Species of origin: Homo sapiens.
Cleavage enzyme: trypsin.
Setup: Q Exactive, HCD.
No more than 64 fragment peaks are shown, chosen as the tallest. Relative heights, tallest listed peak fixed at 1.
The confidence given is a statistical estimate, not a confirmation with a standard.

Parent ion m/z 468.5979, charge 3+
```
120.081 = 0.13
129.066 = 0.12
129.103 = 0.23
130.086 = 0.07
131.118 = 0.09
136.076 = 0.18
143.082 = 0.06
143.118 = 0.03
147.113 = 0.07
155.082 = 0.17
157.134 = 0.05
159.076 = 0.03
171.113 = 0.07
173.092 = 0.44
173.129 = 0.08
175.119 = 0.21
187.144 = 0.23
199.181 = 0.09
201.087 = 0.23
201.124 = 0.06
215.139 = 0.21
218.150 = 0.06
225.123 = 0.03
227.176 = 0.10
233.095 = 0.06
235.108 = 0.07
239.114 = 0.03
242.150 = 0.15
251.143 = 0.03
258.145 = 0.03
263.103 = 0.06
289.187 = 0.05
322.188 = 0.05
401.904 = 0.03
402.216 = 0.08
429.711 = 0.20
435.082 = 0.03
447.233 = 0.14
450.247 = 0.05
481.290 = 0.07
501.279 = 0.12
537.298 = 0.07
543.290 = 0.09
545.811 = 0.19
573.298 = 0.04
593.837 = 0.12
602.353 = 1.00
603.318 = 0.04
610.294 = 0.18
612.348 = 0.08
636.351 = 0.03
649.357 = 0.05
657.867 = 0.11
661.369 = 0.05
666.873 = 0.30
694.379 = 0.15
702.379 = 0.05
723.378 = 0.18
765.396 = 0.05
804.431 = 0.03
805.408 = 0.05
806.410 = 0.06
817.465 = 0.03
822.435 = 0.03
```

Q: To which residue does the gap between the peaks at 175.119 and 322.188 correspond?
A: The distance between the peaks is 147.069, which fits the residue mass of phenylalanine (F), 147.068.

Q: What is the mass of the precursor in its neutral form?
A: 1402.772 Da = 3 × (m/z − 1.00728).

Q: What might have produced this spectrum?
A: AELERLNKQFR 99%

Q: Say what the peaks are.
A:
602.353 y9^2
173.092 a2
666.873 y10^2
201.087 b2
175.119 y1
545.811 y8^2
120.081 immonium F
593.837 y9-NH3^2
657.867 y10-H2O^2
537.298 y8-NH3^2
481.290 y7^2
322.188 y2
450.247 y3
401.904 y9^3